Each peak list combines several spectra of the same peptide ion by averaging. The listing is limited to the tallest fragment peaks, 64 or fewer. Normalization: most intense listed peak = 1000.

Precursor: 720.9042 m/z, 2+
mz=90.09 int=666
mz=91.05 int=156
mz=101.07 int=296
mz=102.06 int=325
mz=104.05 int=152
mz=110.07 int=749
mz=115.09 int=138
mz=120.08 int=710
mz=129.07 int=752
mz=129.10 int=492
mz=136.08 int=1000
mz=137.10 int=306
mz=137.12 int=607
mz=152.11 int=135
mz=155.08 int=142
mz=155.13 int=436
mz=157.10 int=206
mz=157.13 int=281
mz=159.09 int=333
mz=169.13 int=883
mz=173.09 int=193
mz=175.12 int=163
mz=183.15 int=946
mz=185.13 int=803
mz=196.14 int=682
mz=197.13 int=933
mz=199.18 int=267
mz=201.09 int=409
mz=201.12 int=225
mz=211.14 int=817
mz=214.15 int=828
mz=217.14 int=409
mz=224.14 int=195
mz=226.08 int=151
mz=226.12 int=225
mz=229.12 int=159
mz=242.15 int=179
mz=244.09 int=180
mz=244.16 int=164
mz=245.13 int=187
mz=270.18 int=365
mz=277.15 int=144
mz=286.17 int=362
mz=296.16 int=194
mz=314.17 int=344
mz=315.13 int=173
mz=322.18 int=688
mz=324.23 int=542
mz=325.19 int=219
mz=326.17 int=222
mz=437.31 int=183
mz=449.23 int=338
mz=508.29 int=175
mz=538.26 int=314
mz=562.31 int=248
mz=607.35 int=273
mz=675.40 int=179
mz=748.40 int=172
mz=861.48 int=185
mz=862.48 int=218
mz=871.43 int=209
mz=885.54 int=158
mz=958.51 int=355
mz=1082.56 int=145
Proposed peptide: QIAENPILLYMK(+8)
Probability correct: 99%
Monoisotopic mass: 1439.7938 Da
Intensity explained: 33%
Bonds covered: 7 of 11
Species: Escherichia coli
Fragment assignments:
m/z 101.07: a1
m/z 102.06: immonium E
m/z 104.05: immonium M
m/z 136.08: immonium Y
m/z 137.12: y1-H2O
m/z 155.13: y1
m/z 214.15: a2
m/z 224.14: b2-H2O
m/z 242.15: b2
m/z 286.17: y2
m/z 296.16: b3-NH3
m/z 314.17: int IAE
m/z 315.13: int AEN
m/z 324.23: int PIL
m/z 325.19: int NPI
m/z 437.31: int PILL
m/z 449.23: y3
m/z 538.26: b5-H2O
m/z 562.31: y4
m/z 675.40: y5
m/z 748.40: b7-H2O
m/z 861.48: b8-H2O
m/z 885.54: y7

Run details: The specimen is from Escherichia coli. Precursors were fragmented using HCD.